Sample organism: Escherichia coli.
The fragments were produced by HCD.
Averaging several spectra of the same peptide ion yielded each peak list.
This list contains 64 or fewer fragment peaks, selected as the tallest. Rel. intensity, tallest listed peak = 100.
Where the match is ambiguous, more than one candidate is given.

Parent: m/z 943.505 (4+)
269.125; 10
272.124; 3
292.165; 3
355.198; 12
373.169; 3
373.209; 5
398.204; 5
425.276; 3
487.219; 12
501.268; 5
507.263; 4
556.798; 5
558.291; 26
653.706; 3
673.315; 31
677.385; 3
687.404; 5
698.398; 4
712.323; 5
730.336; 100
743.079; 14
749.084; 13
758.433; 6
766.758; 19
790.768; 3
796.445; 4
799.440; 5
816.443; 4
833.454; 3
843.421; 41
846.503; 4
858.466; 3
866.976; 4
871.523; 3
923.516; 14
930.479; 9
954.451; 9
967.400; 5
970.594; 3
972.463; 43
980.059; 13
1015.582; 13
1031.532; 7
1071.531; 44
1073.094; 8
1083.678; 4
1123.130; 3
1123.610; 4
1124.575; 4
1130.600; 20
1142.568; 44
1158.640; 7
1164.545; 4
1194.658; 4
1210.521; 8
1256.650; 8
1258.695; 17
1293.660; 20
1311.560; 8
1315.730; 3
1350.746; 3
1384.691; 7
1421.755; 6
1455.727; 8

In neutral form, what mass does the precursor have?
Take the m/z, subtract 1.00728, multiply what remains by 4, and you get 3769.991 Da.

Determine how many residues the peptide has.
Its length is 36 residues.

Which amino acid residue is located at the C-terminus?
K = lysine.

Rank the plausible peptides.
- RIAAGTQTMTVYKPITLLANTAAEIAVELGN[+0.9840]GQEPK, probability 0.99

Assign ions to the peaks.
int(AAE): 272.12
int(YK): 292.17
y3-H2O: 355.20
int(TAAE): 373.17
y3: 373.21
int(PITL): 425.28
y4: 501.27
b10-H2O²⁺: 507.26
b11-H2O²⁺: 556.80
y5: 558.29
b18³⁺: 653.71
y6: 673.32
b19³⁺: 677.39
b7: 698.40
y7-H2O: 712.32
y7: 730.34
b21³⁺: 749.08
b23³⁺: 796.45
b8: 799.44
b15²⁺: 816.44
y8: 843.42
b16-NH3²⁺: 858.47
b16²⁺: 866.98
b17²⁺: 923.52
b9: 930.48
y9-H2O: 954.45
y9: 972.46
b18²⁺: 980.06
b19²⁺: 1015.58
b10: 1031.53
y10: 1071.53
b21²⁺: 1123.13
y11-H2O: 1124.58
b11: 1130.60
y11: 1142.57
b22²⁺: 1158.64
b24²⁺: 1258.70
b12: 1293.66
b26²⁺: 1350.75
y13: 1384.69
b13: 1421.76
y14: 1455.73

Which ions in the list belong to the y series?
y3, y4, y5, y6, y7, y8, y9, y10, y11, y13 and y14.

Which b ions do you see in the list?
b7, b8, b9, b10, b11, b12, b13, b15, b16, b17, b18, b19, b21, b22, b23, b24 and b26.

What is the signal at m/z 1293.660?
m/z 1293.660 is due to b12, that is, the first 12 residues (RIAAGTQTMTVY), charge 1+.